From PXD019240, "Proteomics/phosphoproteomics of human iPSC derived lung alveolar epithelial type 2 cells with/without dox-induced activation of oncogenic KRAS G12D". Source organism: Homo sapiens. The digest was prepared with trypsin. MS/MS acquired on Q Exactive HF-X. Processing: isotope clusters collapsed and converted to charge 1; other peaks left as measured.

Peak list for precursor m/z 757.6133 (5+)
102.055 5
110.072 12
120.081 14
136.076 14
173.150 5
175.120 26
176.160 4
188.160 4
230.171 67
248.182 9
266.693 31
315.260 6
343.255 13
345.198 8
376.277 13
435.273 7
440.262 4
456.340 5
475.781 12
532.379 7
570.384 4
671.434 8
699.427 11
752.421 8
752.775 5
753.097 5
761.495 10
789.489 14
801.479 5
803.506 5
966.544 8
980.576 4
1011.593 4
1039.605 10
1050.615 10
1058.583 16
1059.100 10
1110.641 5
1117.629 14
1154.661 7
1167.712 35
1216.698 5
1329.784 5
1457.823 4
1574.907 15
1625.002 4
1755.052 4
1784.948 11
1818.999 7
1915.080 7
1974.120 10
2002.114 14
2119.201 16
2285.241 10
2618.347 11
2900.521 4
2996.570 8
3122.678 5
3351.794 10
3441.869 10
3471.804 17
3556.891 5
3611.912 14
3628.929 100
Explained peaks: 175.120: y1; 435.273: y3; 1167.712: y7; 345.198: b1; 789.489: b3; 1154.661: b7; 1625.002: b9; 761.495: a3; 102.055: imm E; 120.081: imm F; 230.171: whole tag
Peptide: [+229.1629]-DSK[+229.1629]PPGNLK[+229.1629]EC[+57.0215]SPWMSDFK[+229.1629]VEFLR (0.90)
Mods: a TMT 6/10/11-plex tag on the N-terminus, a TMT 6/10/11-plex tag on K3, a TMT 6/10/11-plex tag on K9, carbamidomethylation on C11 and a TMT 6/10/11-plex tag on K19
Chemical formula: C160[13C]16H275N37[15N]4O46S2
Precursor error: +0.0 ppm
Explained intensity: 26%
Backbone bonds with an ion: 7 of 23
Source protein: DNA-dependent protein kinase catalytic subunit (PRKDC, P78527)
Position in protein: 3673-3696
Order taken from the database: S2-K3, P4-N7, L8-K9, E10-D17, F18-E21, F22-L23